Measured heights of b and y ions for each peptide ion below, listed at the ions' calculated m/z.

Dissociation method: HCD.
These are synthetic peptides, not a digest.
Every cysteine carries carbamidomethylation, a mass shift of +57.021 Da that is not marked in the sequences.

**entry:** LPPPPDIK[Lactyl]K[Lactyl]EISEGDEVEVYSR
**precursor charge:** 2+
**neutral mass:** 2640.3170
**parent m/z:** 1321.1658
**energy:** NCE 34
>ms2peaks
175.119	114 "y_1"
211.144	216 "b_2"
262.151	47 "y_2"
308.197	92 "b_3"
425.214	81 "y_3"
524.283	132 "y_4"
752.394	93 "y_6"
881.436	178 "y_7"
1053.485	130 "y_9"
1167.571	999 "y_19(2+)"
1216.097	415 "y_20(2+)"
1264.624	253 "y_21(2+)"
1269.559	220 "y_11"
1382.643	162 "y_12"
1511.686	148 "y_13"
1711.802	175 "y_14"
1911.918	98 "y_15"

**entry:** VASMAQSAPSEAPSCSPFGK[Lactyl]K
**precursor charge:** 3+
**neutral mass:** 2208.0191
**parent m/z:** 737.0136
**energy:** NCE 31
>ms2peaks
147.113	789 "y_1"
171.113	727 "b_2"
258.145	903 "b_3"
276.163	183 "y_4(2+)"
324.689	130 "y_5(2+)"
347.229	665 "y_2"
368.205	279 "y_6(2+)"
389.185	53 "b_4"
404.250	355 "y_3"
460.222	381 "b_5"
491.737	62 "y_8(2+)"
551.319	296 "y_4"
588.281	300 "b_6"
640.303	45 "y_11(2+)"
648.372	895 "y_5"
675.313	96 "b_7"
735.404	999 "y_6"
746.350	700 "b_8"
767.864	31 "y_14(2+)"
930.435	88 "b_10"
1019.964	25 "y_19(2+)"
1031.964	110 "b_20(2+)"
1059.478	141 "b_11"
1130.515	148 "b_12"

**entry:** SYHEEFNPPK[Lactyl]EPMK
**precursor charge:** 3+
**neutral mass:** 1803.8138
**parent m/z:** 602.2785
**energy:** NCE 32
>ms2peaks
147.113	233 "y_1"
251.103	27 "b_2"
259.106	8 "b_4(2+)"
278.153	54 "y_2"
375.206	378 "y_3"
388.162	195 "b_3"
397.161	23 "b_6(2+)"
401.212	95 "y_6(2+)"
449.739	999 "y_7(2+)"
454.183	32 "b_7(2+)"
502.709	29 "b_8(2+)"
504.249	107 "y_4"
506.760	17 "y_8(2+)"
517.204	173 "b_4"
646.247	480 "b_5"
704.365	217 "y_5"
793.315	404 "b_6"
801.417	774 "y_6"
898.470	683 "y_7"
907.358	285 "b_7"
1004.411	14 "b_8"
1012.513	21 "y_8"
1417.667	4 "y_11"

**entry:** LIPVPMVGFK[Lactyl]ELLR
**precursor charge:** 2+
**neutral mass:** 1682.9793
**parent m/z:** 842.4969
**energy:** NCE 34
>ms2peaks
175.119	110 "y_1"
227.175	140 "b_2"
288.203	36 "y_2"
324.228	69 "b_3"
401.287	36 "y_3"
517.306	31 "y_8(2+)"
530.330	25 "y_4"
631.352	330 "y_10(2+)"
680.886	13 "y_11(2+)"
730.446	84 "y_5"
877.514	82 "y_6"
934.536	485 "y_7"
1033.604	376 "y_8"
1164.645	155 "y_9"
1261.697	999 "y_10"
1360.766	25 "y_11"
1457.818	227 "y_12"

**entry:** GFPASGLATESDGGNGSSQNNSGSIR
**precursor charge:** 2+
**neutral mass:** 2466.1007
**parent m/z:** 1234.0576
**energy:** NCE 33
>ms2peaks
175.119	528 "y_1"
205.097	200 "b_2"
432.257	304 "y_4"
747.374	567 "y_7"
962.465	403 "y_9"
1106.518	320 "y_11"
1334.604	999 "y_14"
1536.663	535 "y_16"
1665.706	284 "y_17"
1766.754	578 "y_18"

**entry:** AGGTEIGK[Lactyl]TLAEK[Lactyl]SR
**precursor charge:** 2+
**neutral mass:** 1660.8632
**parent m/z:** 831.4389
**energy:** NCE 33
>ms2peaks
129.066	19 "b_2"
175.119	101 "y_1"
186.087	49 "b_3"
262.151	69 "y_2"
287.135	60 "b_4"
416.178	126 "b_5"
462.267	115 "y_3"
529.262	40 "b_6"
586.283	15 "b_7"
591.310	102 "y_4"
623.854	8 "y_10(2+)"
662.347	211 "y_5"
775.431	177 "y_6"
786.399	10 "b_8"
876.479	391 "y_7"
1076.595	160 "y_8"
1133.616	999 "y_9"
1246.700	273 "y_10"
1375.743	77 "y_11"
1533.812	8 "y_13"

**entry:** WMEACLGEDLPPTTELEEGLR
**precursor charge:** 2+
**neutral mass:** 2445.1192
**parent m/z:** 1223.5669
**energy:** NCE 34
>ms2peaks
175.119	118 "y_1"
288.203	30 "y_2"
318.127	60 "b_2"
345.224	100 "y_3"
447.170	70 "b_3"
474.267	64 "y_4"
518.207	34 "b_4"
603.310	41 "y_5"
621.322	75 "y_11(2+)"
678.237	31 "b_5"
716.394	59 "y_6"
1144.584	179 "y_10"
1241.637	999 "y_11"
1354.721	270 "y_12"
1469.748	117 "y_13"
1598.791	75 "y_14"
1655.812	179 "y_15"
1768.896	51 "y_16"
1928.927	38 "y_17"

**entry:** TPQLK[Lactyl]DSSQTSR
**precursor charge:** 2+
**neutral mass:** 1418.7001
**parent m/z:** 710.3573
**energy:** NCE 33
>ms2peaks
175.119	169 "y_1"
199.108	125 "b_2"
262.151	61 "y_2"
327.166	160 "b_3"
363.199	89 "y_3"
440.250	146 "b_4"
490.736	31 "y_8(2+)"
491.257	60 "y_4"
547.278	25 "y_9(2+)"
578.289	128 "y_5"
611.307	29 "y_10(2+)"
640.366	59 "b_5"
659.833	503 "y_11(2+)"
665.321	483 "y_6"
755.393	26 "b_6"
780.348	865 "y_7"
842.425	9 "b_7"
980.464	999 "y_8"
1093.548	891 "y_9"
1221.607	356 "y_10"
1245.596	23 "b_11"
1318.660	36 "y_11"

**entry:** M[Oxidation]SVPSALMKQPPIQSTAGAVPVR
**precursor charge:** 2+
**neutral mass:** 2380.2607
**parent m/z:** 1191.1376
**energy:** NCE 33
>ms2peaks
175.119	107 "y_1"
371.240	286 "y_3"
470.309	49 "y_4"
598.367	39 "y_6"
646.870	107 "y_13(2+)"
669.404	27 "y_7"
770.452	22 "y_8"
857.484	55 "y_9"
985.543	73 "y_10"
1195.679	71 "y_12"
1292.732	999 "y_13"
1420.791	105 "y_14"

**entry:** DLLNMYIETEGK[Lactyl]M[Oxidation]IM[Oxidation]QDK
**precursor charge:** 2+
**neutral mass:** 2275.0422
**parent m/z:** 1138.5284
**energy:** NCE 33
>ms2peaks
147.113	273 "y_1"
229.118	999 "b_2"
342.202	341 "b_3"
456.245	394 "b_4"
537.234	316 "y_4"
587.286	426 "b_5"
1054.491	164 "y_8"
1413.624	203 "y_11"